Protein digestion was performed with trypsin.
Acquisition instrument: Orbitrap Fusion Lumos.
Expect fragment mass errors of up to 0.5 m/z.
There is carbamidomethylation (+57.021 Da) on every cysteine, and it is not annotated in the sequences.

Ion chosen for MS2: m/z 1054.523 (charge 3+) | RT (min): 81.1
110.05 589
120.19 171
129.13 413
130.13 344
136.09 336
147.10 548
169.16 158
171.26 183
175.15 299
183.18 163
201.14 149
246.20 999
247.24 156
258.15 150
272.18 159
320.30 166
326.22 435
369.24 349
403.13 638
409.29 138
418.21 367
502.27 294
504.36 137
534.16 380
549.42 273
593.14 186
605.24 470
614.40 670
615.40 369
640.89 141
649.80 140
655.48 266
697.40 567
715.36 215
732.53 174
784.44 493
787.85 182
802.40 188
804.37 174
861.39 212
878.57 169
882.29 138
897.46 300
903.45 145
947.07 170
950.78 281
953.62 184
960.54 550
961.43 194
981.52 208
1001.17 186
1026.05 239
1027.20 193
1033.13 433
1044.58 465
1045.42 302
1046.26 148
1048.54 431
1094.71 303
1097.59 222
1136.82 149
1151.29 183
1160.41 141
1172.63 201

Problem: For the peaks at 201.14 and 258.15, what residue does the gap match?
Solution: The spacing comes out at 57.01. That corresponds to glycine (G), residue mass 57.02.

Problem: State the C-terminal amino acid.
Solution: R, that is, arginine.

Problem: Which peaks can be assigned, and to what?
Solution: 175.15 (y1), 697.40 (y6), 784.44 (y7), 897.46 (y8), 1044.58 (y9), 1172.63 (y10), 878.57 (y15²⁺), 947.07 (y16²⁺), 1026.05 (y18²⁺), 1094.71 (y19²⁺), 1151.29 (y20²⁺), 201.14 (b2), 258.15 (b3), 861.39 (b8), 409.29 (y3-NH3), 183.18 (b2-H2O), 502.27 (b5-H2O), 655.48 (y11²⁺ or y17³⁺), 732.53 (b14²⁺ or b7), 1048.54 (precursor-H2O³⁺), 110.05 (imm H), 120.19 (imm F), 136.09 (imm Y), 1045.42 (y9 13C)

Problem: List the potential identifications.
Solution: EAGFDLVELHSAHGYLLHQFLSPSSNHR (0.99)

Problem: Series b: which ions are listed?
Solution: b2, b3 and b8.